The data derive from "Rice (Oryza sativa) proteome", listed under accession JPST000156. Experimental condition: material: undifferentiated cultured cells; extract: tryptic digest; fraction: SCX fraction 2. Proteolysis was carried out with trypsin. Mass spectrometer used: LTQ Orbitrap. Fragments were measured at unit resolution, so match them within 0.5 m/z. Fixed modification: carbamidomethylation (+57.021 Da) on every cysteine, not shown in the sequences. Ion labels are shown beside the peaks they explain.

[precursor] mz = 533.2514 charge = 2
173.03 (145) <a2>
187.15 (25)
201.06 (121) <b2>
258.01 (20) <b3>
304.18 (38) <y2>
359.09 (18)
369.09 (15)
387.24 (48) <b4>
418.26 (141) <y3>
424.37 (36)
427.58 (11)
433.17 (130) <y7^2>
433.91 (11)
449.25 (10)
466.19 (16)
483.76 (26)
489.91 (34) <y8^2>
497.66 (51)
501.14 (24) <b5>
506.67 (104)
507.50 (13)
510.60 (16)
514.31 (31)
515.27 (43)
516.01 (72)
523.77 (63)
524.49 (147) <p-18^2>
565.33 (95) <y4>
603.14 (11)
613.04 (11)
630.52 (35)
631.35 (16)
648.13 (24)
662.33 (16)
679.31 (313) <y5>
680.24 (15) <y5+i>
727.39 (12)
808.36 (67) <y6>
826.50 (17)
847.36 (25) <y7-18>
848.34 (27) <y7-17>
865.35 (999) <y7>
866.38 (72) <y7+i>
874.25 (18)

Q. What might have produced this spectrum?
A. SLGENFNER
Est. probability: 0.99

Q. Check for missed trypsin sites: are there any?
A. Missed cleavages: none.

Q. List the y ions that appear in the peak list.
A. y2, y3, y4, y5, y6, y7 and y8.